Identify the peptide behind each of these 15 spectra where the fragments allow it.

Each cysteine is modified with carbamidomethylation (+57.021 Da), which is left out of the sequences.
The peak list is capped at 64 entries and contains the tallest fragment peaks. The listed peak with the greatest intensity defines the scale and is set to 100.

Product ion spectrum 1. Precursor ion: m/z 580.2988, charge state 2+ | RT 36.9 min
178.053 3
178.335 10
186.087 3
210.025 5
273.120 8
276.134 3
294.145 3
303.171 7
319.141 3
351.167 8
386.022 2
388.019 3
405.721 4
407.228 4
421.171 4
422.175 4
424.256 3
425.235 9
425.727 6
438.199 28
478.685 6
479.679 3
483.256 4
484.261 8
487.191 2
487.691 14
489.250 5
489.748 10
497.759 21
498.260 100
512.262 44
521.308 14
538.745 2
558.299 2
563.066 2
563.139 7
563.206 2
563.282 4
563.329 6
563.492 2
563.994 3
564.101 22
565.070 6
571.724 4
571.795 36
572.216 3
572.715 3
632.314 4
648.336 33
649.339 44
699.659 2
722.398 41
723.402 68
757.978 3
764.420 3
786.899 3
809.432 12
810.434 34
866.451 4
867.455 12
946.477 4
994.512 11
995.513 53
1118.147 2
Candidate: HLGGFPISGQF, 99%
Explained intensity: 29%; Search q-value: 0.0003; Protein: Probable malate:quinone oxidoreductase 2 (mqo2, P65424)
Annotated peaks: 273.120 (int. SGQ), 276.134 (y2-H2O), 294.145 (y2), 351.167 (y3), 421.171 (y4-NH3), 438.199 (y4), 483.256 (int. PISGQ), 489.250 (b10-NH3^2), 497.759 (b10^2), 512.262 (b5), 648.336 (y6), 722.398 (b7), 809.432 (b8), 866.451 (b9), 994.512 (b10)

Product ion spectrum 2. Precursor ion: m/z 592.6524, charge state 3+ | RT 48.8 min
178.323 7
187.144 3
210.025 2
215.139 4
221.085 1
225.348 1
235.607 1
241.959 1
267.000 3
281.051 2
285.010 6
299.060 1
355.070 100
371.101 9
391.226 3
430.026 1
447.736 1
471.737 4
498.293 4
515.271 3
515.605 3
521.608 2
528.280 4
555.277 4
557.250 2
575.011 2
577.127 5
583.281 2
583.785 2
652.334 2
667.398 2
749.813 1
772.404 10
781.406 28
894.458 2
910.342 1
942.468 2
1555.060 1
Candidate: TIPELINTIEYLNDK, 80%
Annotated peaks: 187.144 (a2), 215.139 (b2), 447.736 (y7^2), 555.277 (y9^2), 652.334 (y5), 667.398 (b6), 772.404 (y13-H2O^2), 781.406 (y13^2), 894.458 (y7)

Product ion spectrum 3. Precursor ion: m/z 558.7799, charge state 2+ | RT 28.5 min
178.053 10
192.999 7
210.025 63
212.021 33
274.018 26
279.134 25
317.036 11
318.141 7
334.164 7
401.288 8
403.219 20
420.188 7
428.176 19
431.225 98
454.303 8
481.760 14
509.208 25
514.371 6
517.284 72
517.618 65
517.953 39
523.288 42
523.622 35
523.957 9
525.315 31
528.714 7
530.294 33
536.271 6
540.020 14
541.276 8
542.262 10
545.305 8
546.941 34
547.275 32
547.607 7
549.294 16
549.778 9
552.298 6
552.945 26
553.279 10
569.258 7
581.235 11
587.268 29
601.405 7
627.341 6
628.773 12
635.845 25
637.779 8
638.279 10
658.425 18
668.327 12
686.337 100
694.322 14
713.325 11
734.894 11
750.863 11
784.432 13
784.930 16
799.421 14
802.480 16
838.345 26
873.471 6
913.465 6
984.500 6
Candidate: EVSEAAVLNAN, 99%
Explained intensity: 25%; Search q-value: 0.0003; Protein: Probable glycine dehydrogenase (decarboxylating) subunit 2 (gcvPB, P64219)
Annotated peaks: 318.141 (y3), 431.225 (y4), 530.294 (y5), 549.778 (prec-H2O^2), 569.258 (b6-H2O), 587.268 (b6), 668.327 (b7-H2O), 686.337 (b7), 799.421 (b8), 913.465 (b9), 984.500 (b10)

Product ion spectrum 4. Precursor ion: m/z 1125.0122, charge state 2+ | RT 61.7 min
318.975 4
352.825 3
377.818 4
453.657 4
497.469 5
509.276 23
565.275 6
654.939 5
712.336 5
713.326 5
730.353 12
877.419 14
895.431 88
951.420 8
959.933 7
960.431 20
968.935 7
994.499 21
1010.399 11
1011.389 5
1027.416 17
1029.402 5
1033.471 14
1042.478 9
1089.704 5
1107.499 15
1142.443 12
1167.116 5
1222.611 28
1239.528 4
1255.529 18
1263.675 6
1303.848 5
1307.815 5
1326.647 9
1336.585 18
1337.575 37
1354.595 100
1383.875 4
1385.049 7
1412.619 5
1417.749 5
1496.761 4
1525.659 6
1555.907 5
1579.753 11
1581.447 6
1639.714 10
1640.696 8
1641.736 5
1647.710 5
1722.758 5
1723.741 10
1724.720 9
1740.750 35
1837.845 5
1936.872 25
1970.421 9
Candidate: FYTEEGNWDLVGNNTPVFF, 99%
Explained intensity: 64%; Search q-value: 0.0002
Annotated peaks: 509.276 (y4), 877.419 (y8-H2O), 895.431 (y8), 994.499 (y9), 1010.399 (b8-NH3), 1027.416 (b8), 1142.443 (b9), 1222.611 (y11), 1255.529 (b10), 1336.585 (b11-H2O), 1337.575 (b11-NH3), 1354.595 (b11), 1525.659 (b13), 1579.753 (y14), 1639.714 (b14), 1740.750 (b15), 1837.845 (y16), 1936.872 (b17)

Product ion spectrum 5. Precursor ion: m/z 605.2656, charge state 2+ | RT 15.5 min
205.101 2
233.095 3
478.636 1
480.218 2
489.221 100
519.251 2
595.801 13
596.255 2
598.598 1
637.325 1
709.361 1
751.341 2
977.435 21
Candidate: TMPETMSQER, 75%
Annotated peaks: 205.101 (a2), 233.095 (b2), 480.218 (y8-H2O^2), 489.221 (y8^2), 519.251 (y4), 596.255 (prec-H2O^2), 751.341 (y6), 977.435 (y8)

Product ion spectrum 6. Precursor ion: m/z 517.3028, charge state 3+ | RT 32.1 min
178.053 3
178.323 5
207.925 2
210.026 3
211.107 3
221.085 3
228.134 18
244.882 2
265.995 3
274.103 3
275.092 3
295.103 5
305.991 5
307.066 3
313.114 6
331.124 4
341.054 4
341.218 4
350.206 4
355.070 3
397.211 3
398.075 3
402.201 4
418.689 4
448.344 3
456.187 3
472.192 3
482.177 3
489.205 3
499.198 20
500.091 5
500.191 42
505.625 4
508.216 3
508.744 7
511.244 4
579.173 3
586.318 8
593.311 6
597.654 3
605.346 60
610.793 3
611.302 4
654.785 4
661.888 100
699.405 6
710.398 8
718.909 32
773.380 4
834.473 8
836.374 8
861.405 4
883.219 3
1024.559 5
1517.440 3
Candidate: INIGKPIDINDLPK, 90%
Explained intensity: 54%; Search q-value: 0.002
Annotated peaks: 211.107 (b2-NH3), 228.134 (b2), 341.218 (b3), 350.206 (y6^2), 586.318 (y5), 605.346 (y11^2), 661.888 (y12^2), 699.405 (y6), 710.398 (y13-NH3^2), 718.909 (y13^2), 834.473 (b8-NH3), 1024.559 (y9)

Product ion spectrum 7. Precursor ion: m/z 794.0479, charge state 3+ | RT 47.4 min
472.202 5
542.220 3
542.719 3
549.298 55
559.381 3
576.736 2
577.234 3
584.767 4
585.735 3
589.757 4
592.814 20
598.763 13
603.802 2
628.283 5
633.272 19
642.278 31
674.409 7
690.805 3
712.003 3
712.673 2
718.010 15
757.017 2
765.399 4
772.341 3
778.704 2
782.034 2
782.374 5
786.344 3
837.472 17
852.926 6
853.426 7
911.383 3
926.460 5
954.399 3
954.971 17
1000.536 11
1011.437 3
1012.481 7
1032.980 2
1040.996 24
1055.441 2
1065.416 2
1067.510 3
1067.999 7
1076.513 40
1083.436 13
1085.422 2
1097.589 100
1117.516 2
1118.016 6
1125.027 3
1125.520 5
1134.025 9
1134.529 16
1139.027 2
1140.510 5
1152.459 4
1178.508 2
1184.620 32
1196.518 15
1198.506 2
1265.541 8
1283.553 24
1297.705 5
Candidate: LDAGDGFQGAEISPYYDSLLVK, carrying a sodium ion in place of a proton (+21.982 Da) at an undetermined site, 90%
Protein: Pyruvate carboxylase (pycA, A0A0H3JRU9)
Annotated peaks: 472.202 (b5), 549.298 (y9^2), 559.381 (y5), 592.814 (y10^2), 674.409 (y6), 718.010 (y20^3), 786.344 (b8-H2O), 837.472 (y7), 852.926 (y15^2), 853.426 (y15^2 iso1), 926.460 (y16^2), 954.971 (y17^2), 1000.536 (y8), 1012.481 (y18^2), 1040.996 (y19^2), 1055.441 (a11), 1065.416 (b11-H2O), 1067.510 (y20-H2O^2), 1067.999 (y20-NH3^2), 1076.513 (y20^2), 1083.436 (b11), 1097.589 (y9), 1125.027 (y21-H2O^2), 1125.520 (y21-NH3^2), 1134.025 (y21^2), 1134.529 (y21^2 iso1), 1178.508 (b12-H2O), 1184.620 (y10), 1196.518 (b12), 1265.541 (b13-H2O), 1283.553 (b13), 1297.705 (y11)

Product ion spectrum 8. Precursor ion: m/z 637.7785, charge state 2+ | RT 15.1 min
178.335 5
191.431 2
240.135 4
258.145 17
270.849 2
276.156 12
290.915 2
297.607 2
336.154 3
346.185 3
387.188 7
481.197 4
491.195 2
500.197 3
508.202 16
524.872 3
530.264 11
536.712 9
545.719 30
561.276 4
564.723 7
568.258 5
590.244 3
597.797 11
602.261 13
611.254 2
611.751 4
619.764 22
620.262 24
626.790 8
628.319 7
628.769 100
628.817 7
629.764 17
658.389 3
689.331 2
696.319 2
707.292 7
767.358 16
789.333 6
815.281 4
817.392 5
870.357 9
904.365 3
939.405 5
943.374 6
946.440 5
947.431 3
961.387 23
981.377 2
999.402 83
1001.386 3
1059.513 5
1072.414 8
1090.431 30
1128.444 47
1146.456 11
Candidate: ALEGDAQYEEK and a sodium ion in place of a proton (+21.982 Da), position not fixed by the fragments, 90%
Protein: Elongation factor Tu (tuf, P64028)
Annotated peaks: 258.145 (y2-H2O), 276.156 (y2), 387.188 (y3-H2O), 481.197 (y8^2), 508.202 (b5), 536.712 (y9-H2O^2), 545.719 (y9^2), 568.258 (y4), 602.261 (y10^2), 628.769 (prec-H2O^2), 696.319 (y5), 707.292 (b7), 767.358 (y6), 870.357 (b8), 904.365 (y7), 943.374 (y8-H2O), 961.387 (y8), 999.402 (b9), 1072.414 (y9-H2O), 1090.431 (y9), 1128.444 (b10)

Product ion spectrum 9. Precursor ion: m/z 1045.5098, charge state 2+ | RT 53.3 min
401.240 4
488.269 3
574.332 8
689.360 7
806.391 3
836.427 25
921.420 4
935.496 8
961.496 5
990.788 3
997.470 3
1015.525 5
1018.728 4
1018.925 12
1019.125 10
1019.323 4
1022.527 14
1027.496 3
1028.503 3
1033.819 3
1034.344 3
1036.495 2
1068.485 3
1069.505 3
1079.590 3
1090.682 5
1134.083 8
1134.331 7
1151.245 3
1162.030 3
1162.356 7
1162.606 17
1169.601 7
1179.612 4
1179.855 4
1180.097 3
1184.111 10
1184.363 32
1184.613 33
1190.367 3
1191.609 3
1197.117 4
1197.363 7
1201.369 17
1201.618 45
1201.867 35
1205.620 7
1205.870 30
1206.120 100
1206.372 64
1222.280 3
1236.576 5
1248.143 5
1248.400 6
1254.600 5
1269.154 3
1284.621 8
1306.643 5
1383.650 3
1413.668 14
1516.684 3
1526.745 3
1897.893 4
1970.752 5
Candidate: ISTDFIEDFSVFDGQTIR, 99%
Explained intensity: 19%; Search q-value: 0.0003; Protein: Small ribosomal subunit protein bS1 (rpsA, Q99U14)
Annotated peaks: 574.332 (y5), 689.360 (y6), 806.391 (b7), 836.427 (y7), 921.420 (b8), 935.496 (y8), 1022.527 (y9), 1036.495 (prec-H2O^2), 1068.485 (b9), 1169.601 (y10), 1236.576 (b11-H2O), 1254.600 (b11), 1284.621 (y11), 1383.650 (b12-H2O), 1413.668 (y12), 1516.684 (b13), 1526.745 (y13), 1897.893 (b17-H2O)

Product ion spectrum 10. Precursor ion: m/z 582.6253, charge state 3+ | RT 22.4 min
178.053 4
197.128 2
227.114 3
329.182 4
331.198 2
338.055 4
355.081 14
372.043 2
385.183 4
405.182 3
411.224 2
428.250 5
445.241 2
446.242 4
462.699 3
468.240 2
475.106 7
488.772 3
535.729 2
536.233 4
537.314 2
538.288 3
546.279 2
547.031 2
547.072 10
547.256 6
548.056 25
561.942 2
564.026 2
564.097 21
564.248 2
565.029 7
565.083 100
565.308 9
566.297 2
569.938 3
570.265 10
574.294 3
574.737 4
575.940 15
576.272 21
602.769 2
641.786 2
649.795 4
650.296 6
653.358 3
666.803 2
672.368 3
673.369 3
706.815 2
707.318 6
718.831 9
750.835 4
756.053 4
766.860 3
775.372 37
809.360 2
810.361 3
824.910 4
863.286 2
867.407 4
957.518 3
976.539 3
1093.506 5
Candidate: PVISQQPEGYTSHFR, 80%
Annotated peaks: 197.128 (b2), 546.279 (y4), 547.256 (y9^2), 602.769 (y10-NH3^2), 653.358 (b6), 666.803 (y11-NH3^2), 718.831 (y12^2), 766.860 (y13-NH3^2), 775.372 (y13^2), 824.910 (y14^2), 867.407 (y7), 1093.506 (y9)

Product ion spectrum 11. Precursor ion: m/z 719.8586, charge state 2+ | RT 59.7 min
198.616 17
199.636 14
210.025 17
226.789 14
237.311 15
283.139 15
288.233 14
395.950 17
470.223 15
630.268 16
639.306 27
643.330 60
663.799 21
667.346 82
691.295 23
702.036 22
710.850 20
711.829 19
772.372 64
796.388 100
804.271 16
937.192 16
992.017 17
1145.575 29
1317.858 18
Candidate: unknown

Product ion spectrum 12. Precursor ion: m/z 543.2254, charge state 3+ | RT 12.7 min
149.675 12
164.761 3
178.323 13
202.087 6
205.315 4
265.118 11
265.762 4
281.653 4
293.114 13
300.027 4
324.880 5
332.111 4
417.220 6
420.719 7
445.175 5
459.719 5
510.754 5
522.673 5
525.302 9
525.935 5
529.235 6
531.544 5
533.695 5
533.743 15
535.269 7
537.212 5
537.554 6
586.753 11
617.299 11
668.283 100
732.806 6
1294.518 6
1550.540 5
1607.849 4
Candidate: YEYDEDSNATHQR, 90%
Explained intensity: 49%; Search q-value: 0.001
Annotated peaks: 265.118 (a2), 293.114 (b2), 332.111 (int. EDS), 529.235 (y9^2), 537.554 (prec-NH3^3), 586.753 (y10^2), 668.283 (y11^2), 732.806 (y12^2)

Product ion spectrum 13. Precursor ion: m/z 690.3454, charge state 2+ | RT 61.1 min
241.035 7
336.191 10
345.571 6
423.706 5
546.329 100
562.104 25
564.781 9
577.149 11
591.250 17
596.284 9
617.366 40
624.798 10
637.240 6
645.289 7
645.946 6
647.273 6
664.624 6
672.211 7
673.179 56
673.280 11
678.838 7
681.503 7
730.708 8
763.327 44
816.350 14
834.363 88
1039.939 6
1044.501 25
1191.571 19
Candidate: YGDGAADIAPIFGL, 90%
Explained intensity: 59%; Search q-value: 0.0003; Protein: NH(3)-dependent NAD(+) synthetase (nadE, P65506)
Annotated peaks: 336.191 (y3), 546.329 (y5), 617.366 (y6), 763.327 (b8), 816.350 (b9-H2O), 834.363 (b9), 1044.501 (b11), 1191.571 (b12)

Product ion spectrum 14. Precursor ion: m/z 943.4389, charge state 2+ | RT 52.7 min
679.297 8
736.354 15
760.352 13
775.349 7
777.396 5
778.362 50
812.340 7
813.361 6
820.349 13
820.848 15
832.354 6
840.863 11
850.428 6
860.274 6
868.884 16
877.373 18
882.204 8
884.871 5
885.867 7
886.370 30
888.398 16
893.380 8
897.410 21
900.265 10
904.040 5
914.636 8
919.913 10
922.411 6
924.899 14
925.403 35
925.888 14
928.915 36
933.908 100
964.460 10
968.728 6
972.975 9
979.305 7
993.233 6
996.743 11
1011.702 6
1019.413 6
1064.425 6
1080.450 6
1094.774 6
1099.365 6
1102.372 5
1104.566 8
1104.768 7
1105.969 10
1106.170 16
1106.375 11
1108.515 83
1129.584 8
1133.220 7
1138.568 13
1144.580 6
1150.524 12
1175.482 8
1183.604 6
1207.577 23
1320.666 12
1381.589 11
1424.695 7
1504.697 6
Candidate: ADESYLVGSDLGPAESYL, 90%
Explained intensity: 27%; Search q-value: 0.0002; Protein: Pyruvate carboxylase (pycA, A0A0H3JRU9)
Annotated peaks: 679.297 (b6), 736.354 (y7), 760.352 (b7-H2O), 778.362 (b7), 922.411 (b9), 964.460 (y9), 1108.515 (y11), 1150.524 (b11), 1207.577 (y12), 1320.666 (y13), 1504.697 (b15)

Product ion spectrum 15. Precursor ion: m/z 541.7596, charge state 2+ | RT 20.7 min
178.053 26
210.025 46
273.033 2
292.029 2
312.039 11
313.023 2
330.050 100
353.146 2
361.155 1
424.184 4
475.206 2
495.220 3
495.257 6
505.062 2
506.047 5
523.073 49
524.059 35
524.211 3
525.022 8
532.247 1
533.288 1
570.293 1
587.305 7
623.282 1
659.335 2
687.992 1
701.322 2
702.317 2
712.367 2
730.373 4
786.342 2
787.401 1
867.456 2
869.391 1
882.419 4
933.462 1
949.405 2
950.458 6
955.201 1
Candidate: TISASQAAGYN, 90%
Explained intensity: 8%; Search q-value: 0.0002; Protein: Staphylococcal secretory antigen ssaA2 (ssaA2, Q99RX4)
Annotated peaks: 353.146 (y3), 424.184 (y4), 495.220 (y5), 570.293 (b6-H2O), 623.282 (y6), 659.335 (b7), 712.367 (b8-H2O), 730.373 (b8), 787.401 (b9), 950.458 (b10)

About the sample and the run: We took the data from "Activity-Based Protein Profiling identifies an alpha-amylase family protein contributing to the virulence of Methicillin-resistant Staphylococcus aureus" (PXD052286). Species: Staphylococcus aureus. Live cells labelled with biotinylated probes (2 µM) or DMSO, lysed in RIPA, streptavidin enrichment, on-bead trypsin digestion, C18 cleanup; nanoLC C18 60 min gradient, Orbitrap Exploris 480 DDA Top20; Proteome Discoverer 2.5. Sample conditions: strain: USA300 JE2; material: cells; medium: tryptic soy agar with 100 mM MgCl2; time: 24 h growth; extract: streptavidin enrichment of probe-labelled proteins. Proteins were subjected to digestion with trypsin. These are CID spectra.